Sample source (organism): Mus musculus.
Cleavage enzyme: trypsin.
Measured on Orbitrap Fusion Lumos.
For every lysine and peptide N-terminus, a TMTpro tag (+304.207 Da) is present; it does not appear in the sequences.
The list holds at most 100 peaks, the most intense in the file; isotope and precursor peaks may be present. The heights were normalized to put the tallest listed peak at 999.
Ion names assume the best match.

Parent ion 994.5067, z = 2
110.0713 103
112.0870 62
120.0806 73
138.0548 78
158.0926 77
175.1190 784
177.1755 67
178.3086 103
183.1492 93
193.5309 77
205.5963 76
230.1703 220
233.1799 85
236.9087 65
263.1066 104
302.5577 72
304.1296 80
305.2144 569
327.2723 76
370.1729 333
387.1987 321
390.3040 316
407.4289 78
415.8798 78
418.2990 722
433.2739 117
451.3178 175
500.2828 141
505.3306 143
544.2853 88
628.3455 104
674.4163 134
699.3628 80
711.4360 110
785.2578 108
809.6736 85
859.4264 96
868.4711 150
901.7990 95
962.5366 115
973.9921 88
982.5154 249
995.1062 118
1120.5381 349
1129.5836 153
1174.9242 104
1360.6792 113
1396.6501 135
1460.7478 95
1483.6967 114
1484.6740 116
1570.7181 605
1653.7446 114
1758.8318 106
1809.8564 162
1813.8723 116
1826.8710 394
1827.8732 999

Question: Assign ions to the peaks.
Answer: {"175.1190": "y_1 +R", "387.1987": "y_3 +PD", "500.2828": "y_4 +L", "628.3455": "y_5 +Q", "859.4264": "y_8 +GSS", "1120.5381": "y_10 +NF", "1396.6501": "y_12 +FE", "1570.7181": "y_14 +SS", "418.2990": "b_1 +I", "505.3306": "b_2 +S", "868.4711": "b_5 +SFE", "982.5154": "b_6 +N", "1129.5836": "b_7 +F", "1360.6792": "b_10 +GSS", "158.0926": "y_1-NH3", "370.1729": "y_3-NH3", "390.3040": "a_1", "112.0870": "imm. R-NH3", "120.0806": "imm. F", "305.2144": "intact tag"}

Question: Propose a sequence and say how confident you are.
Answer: ISSFENFGSSQLPDR
Match confidence: 99%

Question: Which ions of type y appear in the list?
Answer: y1, y3, y4, y5, y8, y10, y12 and y14.

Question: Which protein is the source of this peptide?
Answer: Pro-interleukin-16 (Il16, O54824), residues 837 to 851.